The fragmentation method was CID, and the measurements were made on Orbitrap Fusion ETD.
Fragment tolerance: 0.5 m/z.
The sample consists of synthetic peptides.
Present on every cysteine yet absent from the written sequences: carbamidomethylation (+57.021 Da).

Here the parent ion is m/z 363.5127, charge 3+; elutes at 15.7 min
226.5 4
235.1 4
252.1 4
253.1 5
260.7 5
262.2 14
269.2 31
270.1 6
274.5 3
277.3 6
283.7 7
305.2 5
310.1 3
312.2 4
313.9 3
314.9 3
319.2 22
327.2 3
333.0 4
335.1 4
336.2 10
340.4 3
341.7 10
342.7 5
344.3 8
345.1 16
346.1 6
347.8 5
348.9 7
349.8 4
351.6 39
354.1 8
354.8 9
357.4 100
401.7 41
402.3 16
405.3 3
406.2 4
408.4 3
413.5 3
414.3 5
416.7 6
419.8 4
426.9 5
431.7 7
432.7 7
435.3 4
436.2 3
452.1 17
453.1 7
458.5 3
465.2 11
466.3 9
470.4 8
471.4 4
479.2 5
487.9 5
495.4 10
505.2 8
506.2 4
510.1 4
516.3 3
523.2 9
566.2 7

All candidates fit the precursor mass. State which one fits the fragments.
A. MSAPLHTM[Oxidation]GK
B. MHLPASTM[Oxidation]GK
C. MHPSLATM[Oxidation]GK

Candidate C, MHPSLATM[Oxidation]GK. Matched b and y fragment ions: 7 for A, 10 for B and 12 for C.

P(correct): 95%
Fragment ions: 357.4 (precursor-H2O 3+); 401.7 (y8-H2O 2+); 269.2 (b2); 319.2 (b6 2+); 452.1 (y4); 262.2 (y5 2+); 523.2 (y5); 566.2 (b5)